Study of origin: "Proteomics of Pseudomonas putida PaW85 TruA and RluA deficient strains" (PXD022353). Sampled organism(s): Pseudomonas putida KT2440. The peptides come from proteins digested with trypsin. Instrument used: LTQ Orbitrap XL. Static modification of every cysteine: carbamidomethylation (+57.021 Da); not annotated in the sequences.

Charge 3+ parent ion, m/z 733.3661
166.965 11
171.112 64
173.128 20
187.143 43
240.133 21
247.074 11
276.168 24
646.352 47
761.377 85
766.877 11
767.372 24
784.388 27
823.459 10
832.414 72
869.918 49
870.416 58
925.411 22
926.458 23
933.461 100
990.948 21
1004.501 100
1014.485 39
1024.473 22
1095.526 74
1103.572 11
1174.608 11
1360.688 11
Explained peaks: 276.168 -> y2, 646.352 -> y5, 761.377 -> y6, 832.414 -> y7, 933.461 -> y8, 1004.501 -> y9, 1103.572 -> y10, 1174.608 -> y11, 1360.688 -> y12, 1014.485 -> y19^2+, 171.112 -> b2, 767.372 -> b8, 1024.473 -> b10, 1095.526 -> b11, 240.133 -> b3-H2O
Proposed peptide: AVSIGDSHAWAVATADQLETR (prob. 50%); AVSLGDSHAWAVATADQLETR (prob. 50%)
I/L variants: identical fragment masses.
Precursor neutral mass: 2197.076 Da